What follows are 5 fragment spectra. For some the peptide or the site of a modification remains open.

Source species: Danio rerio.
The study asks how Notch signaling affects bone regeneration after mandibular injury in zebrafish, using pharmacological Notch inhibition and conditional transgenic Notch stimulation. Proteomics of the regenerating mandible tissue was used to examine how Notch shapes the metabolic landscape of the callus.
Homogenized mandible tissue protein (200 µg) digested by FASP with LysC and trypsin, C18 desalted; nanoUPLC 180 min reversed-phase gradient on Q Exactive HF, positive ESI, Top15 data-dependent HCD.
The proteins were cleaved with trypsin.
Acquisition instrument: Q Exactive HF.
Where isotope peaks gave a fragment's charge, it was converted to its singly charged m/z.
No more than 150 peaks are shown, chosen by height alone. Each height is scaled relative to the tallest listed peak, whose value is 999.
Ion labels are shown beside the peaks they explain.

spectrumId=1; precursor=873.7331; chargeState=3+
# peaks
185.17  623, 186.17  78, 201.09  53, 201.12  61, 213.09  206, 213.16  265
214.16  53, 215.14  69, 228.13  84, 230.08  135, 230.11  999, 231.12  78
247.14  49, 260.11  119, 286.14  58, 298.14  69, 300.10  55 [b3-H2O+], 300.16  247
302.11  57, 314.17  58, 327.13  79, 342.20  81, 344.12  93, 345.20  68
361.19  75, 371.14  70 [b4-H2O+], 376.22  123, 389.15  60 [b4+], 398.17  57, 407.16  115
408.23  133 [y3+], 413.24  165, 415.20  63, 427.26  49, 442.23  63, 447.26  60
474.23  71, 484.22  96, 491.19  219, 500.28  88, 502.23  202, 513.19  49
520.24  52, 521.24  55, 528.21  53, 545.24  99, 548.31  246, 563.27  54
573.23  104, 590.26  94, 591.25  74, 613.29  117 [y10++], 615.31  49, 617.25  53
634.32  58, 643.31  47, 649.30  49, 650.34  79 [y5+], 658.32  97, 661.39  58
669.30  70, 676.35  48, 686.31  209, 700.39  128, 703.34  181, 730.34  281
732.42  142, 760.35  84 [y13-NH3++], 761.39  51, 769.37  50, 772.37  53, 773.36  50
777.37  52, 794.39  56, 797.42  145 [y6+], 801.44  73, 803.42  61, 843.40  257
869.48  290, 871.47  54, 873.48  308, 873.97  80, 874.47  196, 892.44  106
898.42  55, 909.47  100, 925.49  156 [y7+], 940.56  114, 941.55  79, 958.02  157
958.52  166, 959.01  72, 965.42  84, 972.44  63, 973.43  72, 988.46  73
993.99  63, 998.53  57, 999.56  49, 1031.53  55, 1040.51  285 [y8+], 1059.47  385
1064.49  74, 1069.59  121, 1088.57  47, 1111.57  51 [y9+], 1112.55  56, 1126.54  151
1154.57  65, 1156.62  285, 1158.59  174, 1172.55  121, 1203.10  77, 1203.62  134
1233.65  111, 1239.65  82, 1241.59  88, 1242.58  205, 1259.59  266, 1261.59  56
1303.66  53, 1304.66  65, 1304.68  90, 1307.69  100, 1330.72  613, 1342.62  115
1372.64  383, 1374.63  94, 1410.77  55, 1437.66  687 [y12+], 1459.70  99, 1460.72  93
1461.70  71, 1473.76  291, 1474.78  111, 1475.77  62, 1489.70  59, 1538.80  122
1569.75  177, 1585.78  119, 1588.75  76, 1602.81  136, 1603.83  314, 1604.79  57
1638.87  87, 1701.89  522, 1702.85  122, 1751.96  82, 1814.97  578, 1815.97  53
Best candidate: EGMAMFMQGVVPDNADQFEINFK selected as M+1
Est. probability: 85%
Mods: none
Molecular formula: C115H172N28O36S3
Source protein: Si:dkey-151j17.4 (lgals4, A0A0R4II06)
Observed mass: 2618.177 Da (M+1 peak)
Residues the ladder does not order: E1-A4, M5-V11, P12-D13, E19-I20, N21-K23

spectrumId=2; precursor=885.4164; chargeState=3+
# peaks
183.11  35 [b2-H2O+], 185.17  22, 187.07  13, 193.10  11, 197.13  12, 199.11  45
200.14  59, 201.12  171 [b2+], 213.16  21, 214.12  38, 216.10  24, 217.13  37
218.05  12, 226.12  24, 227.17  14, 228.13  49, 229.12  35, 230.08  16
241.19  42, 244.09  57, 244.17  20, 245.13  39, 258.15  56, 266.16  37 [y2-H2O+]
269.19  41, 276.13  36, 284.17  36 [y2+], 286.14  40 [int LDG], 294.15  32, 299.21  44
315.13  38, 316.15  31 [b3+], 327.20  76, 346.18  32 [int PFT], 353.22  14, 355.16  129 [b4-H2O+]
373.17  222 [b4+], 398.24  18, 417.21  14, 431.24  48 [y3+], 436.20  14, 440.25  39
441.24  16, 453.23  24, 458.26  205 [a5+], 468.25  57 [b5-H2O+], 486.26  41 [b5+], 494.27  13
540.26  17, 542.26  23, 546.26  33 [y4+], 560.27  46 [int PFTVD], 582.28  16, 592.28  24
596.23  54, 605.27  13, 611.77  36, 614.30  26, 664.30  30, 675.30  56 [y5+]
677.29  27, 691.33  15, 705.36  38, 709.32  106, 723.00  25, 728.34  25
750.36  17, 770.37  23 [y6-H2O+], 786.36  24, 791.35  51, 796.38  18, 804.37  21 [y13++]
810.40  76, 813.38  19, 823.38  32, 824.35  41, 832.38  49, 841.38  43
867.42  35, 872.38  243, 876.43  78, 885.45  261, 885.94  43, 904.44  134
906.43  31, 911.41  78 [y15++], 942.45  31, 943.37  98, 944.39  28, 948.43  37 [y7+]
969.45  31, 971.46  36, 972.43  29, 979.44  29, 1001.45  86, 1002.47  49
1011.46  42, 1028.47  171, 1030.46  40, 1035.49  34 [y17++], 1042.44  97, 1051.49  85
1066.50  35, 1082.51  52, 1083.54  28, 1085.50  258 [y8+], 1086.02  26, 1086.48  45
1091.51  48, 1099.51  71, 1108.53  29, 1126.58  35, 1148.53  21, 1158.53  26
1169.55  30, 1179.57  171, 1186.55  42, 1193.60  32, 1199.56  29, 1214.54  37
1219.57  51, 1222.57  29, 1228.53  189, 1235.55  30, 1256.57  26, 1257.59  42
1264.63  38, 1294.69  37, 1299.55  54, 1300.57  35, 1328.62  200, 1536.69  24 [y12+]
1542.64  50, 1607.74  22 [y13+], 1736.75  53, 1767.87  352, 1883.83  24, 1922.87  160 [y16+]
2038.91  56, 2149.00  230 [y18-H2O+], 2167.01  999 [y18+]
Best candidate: SLDGIPFTVDASNHIHC(+57.02)IEDFHK selected as M+2
Est. probability: 65%
Alternative assignments: SLDGIPFTVDASN(+0.98)HIHC(+57.02)IEDFHK selected as M+1, 20%
The extra dalton could be deamidation or an isotope peak.
Source protein: Lipoma-preferred partner isoform X1 (lpp, A0AB32TPX2)
Observed mass: 2653.227 Da (M+2 peak)

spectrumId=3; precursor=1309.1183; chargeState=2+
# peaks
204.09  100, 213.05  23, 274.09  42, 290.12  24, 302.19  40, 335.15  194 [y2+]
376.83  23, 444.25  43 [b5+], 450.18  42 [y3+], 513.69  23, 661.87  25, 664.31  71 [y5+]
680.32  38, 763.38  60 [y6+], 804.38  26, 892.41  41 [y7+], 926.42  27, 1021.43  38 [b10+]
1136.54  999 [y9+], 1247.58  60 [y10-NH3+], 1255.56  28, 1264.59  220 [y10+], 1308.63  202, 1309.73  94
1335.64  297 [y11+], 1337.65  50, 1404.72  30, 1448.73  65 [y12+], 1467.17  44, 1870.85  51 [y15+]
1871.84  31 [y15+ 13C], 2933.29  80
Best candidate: VSGSISNTC(+57.02)DFLAQPFEVTLDC(+57.02)R selected as M+1
Est. probability: 99%
Mods: carbamidomethylation on C9 and carbamidomethylation on C22
Molecular formula: C111H174N30O39S2
Source protein: Apolipoprotein B-100 (apoba, A0A8N7T7N7)
Observed mass: 2616.222 Da (M+1 peak)
Residues the ladder does not order: V1-I5, S6-T8, C9-D10, P15-F16, T19-L20, C22-R23

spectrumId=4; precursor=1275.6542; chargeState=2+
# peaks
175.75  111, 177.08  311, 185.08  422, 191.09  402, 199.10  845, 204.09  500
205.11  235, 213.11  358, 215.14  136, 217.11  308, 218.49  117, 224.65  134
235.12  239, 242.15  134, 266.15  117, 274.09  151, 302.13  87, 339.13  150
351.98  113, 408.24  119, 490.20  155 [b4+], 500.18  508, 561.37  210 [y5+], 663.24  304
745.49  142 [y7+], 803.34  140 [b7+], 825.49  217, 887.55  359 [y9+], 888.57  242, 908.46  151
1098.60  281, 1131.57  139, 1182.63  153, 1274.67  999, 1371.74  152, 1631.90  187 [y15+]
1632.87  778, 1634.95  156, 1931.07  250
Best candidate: TDIC(+57.02)QGQLGDC(+57.02)WLLAAIASLTLK selected as M+3
Est. probability: 90%
Mods: carbamidomethylation on C4 and carbamidomethylation on C11
Molecular formula: C111H183N29O35S2
Source protein: Calpain-9 (capn9, Q6DG44)
Observed mass: 2549.294 Da (M+3 peak)
Residues the ladder does not order: T1-C4, Q5-Q7, G9-L14, I17-A18, S19-K23

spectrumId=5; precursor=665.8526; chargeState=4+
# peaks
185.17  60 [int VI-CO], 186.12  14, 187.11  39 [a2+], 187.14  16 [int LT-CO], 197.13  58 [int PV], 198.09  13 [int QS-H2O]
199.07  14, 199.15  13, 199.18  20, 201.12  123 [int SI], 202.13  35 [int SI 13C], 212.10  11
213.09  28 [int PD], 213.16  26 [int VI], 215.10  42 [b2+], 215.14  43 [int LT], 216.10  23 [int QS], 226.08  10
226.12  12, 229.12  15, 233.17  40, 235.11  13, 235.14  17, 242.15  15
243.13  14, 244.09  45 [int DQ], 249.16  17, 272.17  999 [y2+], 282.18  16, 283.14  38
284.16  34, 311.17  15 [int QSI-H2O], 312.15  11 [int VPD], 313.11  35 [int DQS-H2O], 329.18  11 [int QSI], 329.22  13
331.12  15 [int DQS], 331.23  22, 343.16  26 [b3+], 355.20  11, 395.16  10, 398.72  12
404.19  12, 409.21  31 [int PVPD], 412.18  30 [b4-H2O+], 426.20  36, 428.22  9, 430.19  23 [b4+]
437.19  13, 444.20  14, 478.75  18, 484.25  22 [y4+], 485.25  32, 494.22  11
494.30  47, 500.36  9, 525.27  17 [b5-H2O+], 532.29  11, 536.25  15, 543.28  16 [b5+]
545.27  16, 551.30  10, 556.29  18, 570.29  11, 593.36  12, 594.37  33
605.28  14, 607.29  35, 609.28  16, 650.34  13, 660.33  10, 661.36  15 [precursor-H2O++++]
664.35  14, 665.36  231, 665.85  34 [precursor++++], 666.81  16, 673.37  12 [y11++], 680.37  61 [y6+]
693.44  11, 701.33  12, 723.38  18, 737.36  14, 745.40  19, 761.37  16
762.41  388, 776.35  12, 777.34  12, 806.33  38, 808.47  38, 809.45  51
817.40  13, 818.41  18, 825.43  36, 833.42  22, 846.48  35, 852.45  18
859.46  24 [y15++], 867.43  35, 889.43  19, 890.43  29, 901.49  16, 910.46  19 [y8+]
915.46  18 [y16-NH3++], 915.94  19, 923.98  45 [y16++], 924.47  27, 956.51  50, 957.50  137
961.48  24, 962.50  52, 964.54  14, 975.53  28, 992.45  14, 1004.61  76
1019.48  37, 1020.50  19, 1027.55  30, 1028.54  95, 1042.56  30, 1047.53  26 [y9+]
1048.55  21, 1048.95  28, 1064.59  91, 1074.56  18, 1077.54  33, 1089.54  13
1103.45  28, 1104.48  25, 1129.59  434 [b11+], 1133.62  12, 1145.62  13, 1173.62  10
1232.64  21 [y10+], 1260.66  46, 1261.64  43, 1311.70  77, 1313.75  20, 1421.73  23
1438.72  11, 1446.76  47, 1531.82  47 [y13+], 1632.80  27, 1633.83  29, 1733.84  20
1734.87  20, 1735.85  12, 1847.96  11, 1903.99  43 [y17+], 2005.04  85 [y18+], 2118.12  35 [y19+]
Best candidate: VDQSILTGESVSVIK(+57.02)HTEPVPDPR
Est. probability: 75%
Alternative assignments: VDQSILTGESVSVIKH(+57.02)TEPVPDPR, 15%
Positional isomers that this scan does not fully resolve.
Source protein: Calcium-transporting ATPase (atp2a1l, A0A2R8RK22)
Observed mass: 2659.381 Da